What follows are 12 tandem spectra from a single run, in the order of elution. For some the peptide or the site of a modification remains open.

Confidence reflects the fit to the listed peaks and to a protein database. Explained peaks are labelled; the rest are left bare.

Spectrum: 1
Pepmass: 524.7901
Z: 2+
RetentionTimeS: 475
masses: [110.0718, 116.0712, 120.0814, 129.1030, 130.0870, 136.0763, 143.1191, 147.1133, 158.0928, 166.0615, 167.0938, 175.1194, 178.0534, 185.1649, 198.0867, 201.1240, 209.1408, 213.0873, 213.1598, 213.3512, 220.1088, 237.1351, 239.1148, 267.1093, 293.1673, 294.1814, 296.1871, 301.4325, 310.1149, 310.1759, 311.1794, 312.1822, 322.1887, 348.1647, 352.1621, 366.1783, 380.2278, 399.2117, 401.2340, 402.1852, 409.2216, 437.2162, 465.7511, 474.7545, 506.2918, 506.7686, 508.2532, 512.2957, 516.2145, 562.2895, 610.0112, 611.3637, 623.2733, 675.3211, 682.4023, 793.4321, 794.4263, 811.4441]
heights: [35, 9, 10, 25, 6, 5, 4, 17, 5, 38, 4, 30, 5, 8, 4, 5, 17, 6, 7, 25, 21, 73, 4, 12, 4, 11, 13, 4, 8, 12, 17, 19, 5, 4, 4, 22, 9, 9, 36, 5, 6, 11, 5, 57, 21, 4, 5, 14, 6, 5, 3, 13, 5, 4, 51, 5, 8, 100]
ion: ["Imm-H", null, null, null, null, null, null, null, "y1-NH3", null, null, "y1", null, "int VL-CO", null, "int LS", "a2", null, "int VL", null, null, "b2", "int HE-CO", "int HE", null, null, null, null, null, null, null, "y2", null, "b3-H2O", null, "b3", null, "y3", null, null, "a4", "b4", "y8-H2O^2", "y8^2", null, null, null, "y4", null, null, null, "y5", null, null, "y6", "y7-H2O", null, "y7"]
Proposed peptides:
#1 VHEAVLSHR isolated at M+1 (99%)
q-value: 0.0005
Observed mass: 1047.566 Da (M+1 peak)

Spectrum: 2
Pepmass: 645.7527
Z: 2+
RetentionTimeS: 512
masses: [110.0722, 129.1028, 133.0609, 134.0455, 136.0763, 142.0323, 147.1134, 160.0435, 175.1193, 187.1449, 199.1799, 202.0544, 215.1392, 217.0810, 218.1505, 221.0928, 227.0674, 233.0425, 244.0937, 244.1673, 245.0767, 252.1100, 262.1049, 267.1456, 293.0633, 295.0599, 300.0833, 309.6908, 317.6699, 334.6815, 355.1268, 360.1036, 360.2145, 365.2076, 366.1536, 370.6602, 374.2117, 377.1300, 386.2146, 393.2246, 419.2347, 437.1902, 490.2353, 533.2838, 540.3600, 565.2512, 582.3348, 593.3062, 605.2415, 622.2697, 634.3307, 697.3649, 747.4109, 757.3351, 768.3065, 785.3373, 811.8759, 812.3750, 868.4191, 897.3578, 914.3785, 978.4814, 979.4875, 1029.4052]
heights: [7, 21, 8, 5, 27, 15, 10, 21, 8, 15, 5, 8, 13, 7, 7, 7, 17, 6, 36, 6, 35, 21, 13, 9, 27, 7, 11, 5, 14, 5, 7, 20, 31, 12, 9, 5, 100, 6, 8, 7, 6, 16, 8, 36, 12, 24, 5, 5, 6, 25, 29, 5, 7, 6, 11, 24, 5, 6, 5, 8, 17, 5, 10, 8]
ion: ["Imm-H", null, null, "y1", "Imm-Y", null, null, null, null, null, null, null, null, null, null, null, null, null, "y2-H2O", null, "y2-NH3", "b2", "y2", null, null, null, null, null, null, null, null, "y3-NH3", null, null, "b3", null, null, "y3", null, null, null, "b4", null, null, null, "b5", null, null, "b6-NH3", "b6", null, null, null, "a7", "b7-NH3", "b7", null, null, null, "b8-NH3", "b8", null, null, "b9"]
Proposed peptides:
#1 NHNAQGYEDQD (99%)
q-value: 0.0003
Observed mass: 1289.491 Da

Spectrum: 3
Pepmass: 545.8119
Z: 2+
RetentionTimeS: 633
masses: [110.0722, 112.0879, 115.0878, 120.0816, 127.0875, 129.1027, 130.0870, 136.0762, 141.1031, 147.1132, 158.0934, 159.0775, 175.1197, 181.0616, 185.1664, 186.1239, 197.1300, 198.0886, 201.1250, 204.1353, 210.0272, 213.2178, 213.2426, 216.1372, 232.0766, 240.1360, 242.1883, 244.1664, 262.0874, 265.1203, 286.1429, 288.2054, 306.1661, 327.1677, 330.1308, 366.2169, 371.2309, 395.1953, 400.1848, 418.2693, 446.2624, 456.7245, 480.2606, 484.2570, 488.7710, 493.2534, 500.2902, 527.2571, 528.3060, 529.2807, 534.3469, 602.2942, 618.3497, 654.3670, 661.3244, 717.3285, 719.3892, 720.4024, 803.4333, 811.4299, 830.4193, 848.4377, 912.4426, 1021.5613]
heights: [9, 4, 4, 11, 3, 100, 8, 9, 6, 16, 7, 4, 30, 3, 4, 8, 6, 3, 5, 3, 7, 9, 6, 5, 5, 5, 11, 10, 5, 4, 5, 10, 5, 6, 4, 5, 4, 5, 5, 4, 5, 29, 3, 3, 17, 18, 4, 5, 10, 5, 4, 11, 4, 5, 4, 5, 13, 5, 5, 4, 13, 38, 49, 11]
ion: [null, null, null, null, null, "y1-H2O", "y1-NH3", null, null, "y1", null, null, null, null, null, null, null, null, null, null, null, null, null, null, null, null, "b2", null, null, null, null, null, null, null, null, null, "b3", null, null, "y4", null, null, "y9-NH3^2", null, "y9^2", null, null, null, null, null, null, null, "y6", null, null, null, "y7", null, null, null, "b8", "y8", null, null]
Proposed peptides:
#1 LKETAESALK isolated at M+1 (99%)
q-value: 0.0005
Observed mass: 1089.609 Da (M+1 peak)

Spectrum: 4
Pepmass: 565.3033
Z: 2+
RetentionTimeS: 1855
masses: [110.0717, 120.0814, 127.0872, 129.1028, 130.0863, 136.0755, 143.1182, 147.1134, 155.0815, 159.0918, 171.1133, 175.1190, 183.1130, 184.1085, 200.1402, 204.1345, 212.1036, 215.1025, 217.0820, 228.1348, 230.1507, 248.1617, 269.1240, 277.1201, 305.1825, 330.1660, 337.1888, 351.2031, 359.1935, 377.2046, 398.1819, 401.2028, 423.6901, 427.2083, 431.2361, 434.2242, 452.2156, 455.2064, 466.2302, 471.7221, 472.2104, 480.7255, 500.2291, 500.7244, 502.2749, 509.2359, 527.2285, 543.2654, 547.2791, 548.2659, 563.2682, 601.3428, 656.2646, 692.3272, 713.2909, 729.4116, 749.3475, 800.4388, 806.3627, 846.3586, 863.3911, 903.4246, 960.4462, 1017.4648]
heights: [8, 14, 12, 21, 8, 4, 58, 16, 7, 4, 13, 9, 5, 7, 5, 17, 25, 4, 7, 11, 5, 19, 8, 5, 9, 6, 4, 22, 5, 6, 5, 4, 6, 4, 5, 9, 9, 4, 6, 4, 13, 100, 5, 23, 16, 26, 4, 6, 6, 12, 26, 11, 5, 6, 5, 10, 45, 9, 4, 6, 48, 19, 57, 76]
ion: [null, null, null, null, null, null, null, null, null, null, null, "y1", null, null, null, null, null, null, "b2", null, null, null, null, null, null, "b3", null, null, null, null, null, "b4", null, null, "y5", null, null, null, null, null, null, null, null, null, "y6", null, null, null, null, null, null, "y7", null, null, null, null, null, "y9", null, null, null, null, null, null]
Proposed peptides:
#1 TDLAQVAGAAGR (90%)
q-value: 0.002
Observed mass: 1128.592 Da

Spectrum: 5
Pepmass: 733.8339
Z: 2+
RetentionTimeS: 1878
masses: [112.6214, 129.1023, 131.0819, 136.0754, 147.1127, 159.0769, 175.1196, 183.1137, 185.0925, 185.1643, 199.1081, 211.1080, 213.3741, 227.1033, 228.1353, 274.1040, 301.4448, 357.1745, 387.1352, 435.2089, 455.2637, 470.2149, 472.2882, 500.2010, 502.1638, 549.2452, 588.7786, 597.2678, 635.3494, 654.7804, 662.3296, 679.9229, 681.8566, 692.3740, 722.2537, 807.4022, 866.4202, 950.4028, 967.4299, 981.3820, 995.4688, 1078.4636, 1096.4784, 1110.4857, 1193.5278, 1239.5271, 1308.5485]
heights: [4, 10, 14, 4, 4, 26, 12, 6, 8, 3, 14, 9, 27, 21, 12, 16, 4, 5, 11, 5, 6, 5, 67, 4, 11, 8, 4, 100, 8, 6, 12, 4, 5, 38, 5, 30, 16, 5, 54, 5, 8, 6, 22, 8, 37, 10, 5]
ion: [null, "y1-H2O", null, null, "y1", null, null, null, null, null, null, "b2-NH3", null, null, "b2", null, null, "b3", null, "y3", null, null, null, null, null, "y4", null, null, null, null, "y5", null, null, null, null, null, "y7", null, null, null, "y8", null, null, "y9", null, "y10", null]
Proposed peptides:
#1 LNEDEGFINC[Carbamidomethyl]QK (90%)
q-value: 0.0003
Observed mass: 1465.653 Da

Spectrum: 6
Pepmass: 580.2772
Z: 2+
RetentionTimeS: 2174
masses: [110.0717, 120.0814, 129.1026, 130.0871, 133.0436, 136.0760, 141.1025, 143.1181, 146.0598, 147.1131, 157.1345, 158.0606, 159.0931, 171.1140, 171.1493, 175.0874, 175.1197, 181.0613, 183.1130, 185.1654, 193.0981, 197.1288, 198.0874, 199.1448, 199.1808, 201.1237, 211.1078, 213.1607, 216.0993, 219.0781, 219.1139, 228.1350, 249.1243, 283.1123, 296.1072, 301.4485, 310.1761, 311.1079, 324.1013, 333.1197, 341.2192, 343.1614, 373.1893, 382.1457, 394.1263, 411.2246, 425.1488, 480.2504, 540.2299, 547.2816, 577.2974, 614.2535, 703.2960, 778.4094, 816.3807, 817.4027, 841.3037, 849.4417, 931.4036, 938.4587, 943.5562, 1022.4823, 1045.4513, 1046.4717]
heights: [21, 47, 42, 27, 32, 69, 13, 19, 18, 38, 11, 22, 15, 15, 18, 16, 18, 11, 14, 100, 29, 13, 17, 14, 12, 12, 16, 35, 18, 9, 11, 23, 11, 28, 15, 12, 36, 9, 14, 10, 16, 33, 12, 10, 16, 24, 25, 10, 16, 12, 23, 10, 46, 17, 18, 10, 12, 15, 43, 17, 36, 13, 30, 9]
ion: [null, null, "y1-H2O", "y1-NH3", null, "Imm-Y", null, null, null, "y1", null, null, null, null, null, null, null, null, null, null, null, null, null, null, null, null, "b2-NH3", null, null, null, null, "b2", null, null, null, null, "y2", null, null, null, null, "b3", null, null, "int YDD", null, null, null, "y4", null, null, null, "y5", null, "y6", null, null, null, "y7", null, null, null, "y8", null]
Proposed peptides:
#1 LNDIYDDYK isolated at M+1 (90%)
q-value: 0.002
Observed mass: 1158.540 Da (M+1 peak)

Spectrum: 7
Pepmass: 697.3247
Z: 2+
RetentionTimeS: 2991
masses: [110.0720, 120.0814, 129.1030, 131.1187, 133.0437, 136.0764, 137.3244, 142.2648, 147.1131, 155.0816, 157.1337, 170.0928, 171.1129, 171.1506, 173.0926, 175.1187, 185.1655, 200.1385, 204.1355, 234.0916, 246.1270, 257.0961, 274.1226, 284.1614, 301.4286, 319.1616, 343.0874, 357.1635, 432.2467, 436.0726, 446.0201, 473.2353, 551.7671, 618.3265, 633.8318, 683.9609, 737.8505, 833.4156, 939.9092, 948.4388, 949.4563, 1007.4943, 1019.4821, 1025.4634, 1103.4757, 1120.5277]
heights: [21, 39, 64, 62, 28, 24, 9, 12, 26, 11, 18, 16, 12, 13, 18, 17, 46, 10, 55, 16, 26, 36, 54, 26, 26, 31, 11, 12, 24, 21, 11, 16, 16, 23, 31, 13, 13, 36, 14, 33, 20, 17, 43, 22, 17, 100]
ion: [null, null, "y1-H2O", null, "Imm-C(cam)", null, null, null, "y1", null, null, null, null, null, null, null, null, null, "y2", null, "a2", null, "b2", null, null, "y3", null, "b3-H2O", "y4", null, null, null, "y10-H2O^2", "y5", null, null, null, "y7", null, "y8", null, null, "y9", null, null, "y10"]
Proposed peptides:
#1 IC[Carbamidomethyl]TADTNWLDGK (99%)
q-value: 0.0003
Observed mass: 1392.635 Da

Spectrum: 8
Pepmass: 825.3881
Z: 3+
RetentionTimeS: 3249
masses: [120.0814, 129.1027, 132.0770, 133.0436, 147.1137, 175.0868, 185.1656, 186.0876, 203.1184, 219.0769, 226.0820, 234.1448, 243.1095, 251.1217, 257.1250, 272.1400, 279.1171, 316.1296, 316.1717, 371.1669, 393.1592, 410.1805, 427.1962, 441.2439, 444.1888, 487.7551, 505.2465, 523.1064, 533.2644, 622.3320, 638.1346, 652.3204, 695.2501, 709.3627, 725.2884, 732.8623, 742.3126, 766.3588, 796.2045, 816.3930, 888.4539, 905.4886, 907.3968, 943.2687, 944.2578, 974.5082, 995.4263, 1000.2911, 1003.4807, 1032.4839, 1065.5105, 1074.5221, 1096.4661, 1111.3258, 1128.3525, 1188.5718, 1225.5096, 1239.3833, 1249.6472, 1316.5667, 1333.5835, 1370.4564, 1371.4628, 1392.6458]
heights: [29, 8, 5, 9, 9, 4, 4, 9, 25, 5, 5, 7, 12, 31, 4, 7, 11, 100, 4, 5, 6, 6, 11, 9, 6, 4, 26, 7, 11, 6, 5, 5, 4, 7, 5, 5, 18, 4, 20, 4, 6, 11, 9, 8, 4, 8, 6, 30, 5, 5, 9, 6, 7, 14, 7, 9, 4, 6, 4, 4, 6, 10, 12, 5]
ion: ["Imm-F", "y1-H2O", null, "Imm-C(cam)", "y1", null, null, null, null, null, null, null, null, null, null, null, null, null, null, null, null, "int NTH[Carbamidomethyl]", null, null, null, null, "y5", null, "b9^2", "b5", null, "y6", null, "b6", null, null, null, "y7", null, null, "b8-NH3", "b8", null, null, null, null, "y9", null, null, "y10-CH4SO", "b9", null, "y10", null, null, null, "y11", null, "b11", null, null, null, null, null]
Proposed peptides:
#1 INTH[Carbamidomethyl]VSPVC[Carbamidomethyl]LAETNDNFPGGM[Oxidation]K (45%)
#2 [Carbamidomethyl]-INTHVSPVC[Carbamidomethyl]LAETNDNFP[Oxidation]GGMK (15%)
#3 [Carbamidomethyl]-INTHVSPVC[Carbamidomethyl]LAETNDNFPGGM[Oxidation]K (10%)
Observed mass: 2473.142 Da

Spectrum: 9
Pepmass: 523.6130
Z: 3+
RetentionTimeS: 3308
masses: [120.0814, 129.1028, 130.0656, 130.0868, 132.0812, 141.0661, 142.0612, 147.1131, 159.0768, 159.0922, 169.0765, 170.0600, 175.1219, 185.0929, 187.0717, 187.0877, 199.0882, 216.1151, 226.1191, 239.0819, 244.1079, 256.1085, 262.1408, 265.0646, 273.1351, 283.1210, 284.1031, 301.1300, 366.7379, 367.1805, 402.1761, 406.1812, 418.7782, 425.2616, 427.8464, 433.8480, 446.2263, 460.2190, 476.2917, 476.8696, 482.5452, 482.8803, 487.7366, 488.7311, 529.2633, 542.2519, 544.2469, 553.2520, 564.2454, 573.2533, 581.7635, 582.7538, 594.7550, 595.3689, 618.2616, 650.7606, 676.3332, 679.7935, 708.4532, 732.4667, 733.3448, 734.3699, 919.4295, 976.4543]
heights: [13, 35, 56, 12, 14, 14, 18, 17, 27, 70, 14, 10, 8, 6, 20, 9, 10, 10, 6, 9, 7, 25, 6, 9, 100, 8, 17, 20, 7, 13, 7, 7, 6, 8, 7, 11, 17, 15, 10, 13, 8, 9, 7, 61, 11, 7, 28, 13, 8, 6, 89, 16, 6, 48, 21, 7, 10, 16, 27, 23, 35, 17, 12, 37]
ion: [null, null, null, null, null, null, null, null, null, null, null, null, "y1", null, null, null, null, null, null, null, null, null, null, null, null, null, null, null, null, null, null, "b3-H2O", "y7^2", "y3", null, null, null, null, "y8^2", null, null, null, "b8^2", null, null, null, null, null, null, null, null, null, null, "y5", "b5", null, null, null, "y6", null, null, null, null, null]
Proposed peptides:
#1 M[Oxidation]YLPD[Dehydrated]DKLGLHLR (35%)
Observed mass: 1567.817 Da

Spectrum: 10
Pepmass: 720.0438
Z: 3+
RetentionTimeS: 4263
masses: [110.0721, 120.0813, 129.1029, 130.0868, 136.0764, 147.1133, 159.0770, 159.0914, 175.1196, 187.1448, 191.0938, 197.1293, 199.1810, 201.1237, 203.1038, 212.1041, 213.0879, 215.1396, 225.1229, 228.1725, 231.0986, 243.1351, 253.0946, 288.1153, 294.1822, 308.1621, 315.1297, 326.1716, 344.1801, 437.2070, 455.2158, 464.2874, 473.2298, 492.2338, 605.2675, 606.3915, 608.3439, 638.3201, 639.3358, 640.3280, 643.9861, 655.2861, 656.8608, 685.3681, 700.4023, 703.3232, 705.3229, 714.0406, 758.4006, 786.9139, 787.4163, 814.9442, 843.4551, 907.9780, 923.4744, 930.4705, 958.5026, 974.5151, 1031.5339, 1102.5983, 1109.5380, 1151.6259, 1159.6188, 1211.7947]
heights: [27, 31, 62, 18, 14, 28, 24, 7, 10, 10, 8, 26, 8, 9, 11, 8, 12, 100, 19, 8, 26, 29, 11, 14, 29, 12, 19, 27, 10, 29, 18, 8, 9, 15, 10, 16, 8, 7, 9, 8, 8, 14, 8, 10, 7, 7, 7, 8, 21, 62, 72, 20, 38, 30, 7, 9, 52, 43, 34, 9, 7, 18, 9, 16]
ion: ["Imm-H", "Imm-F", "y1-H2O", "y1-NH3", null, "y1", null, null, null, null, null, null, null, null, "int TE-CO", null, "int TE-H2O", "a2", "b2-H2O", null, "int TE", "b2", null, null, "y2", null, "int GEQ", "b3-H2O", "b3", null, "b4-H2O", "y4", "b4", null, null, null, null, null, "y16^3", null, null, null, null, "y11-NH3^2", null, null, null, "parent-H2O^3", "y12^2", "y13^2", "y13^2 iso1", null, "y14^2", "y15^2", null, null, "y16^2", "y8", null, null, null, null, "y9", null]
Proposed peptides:
#1 ELTELGEQVK[Carbamidomethyl]PHFEGIFK (25%)
#2 ELTELGE[Carbamidomethyl]QVKPHFEGIFK (20%)
#3 ELTELGEQVKPH[Carbamidomethyl]FEGIFK (20%)
#4 ELTELGEQVKPHFE[Carbamidomethyl]GIFK (5%)
Observed mass: 2157.110 Da

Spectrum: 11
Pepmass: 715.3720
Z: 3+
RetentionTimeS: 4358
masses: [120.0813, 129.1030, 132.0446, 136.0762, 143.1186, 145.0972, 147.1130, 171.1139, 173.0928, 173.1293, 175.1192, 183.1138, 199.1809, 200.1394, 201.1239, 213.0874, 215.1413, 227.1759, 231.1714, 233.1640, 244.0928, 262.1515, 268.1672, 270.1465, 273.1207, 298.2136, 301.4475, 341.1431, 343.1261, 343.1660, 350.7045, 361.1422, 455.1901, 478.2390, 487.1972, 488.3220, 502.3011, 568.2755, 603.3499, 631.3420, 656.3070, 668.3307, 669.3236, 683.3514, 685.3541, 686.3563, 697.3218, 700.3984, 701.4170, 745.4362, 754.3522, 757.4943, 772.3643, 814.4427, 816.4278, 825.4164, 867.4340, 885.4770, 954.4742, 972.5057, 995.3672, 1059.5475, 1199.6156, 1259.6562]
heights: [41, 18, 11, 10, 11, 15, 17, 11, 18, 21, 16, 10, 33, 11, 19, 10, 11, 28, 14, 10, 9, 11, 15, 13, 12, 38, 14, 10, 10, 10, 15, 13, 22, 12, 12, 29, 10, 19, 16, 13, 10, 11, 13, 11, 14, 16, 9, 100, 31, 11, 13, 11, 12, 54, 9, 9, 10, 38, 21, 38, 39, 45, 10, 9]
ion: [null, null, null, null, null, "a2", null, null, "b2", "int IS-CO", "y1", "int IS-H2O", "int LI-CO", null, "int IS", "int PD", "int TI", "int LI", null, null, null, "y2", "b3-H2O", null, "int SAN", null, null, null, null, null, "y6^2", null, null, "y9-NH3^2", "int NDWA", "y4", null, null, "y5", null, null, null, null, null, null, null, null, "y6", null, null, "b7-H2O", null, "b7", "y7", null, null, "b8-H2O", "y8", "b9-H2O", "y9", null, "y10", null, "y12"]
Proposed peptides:
#1 ATINDWAISISSANPDLISR (99%)
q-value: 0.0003
Observed mass: 2143.094 Da

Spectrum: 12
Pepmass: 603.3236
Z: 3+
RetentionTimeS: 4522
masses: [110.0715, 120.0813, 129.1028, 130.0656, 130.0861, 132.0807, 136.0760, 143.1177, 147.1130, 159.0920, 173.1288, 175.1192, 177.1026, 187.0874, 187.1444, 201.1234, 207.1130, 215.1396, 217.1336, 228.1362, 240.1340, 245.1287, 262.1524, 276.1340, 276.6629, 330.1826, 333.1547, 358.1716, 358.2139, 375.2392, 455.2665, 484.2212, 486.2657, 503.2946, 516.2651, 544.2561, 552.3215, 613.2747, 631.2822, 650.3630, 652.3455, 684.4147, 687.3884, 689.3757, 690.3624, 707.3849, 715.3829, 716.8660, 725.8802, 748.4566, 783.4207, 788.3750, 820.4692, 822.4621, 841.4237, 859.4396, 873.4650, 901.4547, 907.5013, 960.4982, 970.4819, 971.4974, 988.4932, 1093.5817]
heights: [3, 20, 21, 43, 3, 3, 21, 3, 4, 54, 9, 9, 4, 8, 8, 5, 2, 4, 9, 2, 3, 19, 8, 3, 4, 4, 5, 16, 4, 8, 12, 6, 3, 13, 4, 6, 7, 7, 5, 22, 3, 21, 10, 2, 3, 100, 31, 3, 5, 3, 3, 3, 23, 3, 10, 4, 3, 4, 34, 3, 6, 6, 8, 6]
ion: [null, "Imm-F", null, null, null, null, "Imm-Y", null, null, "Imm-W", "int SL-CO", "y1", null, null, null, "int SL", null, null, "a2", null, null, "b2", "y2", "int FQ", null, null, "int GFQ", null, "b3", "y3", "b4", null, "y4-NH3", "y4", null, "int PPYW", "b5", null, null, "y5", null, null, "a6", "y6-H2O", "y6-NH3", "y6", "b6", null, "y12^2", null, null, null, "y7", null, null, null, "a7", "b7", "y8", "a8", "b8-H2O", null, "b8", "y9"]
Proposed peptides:
#1 PFIPPYWSLGFQISR (99%)
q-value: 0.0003
Observed mass: 1806.949 Da

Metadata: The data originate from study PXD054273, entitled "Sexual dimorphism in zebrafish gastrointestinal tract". Taxonomy: Danio rerio. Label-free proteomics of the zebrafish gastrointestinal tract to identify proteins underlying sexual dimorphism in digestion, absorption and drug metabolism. The protease used was trypsin. Peptides were fragmented with HCD and the spectra were recorded on Q Exactive HF.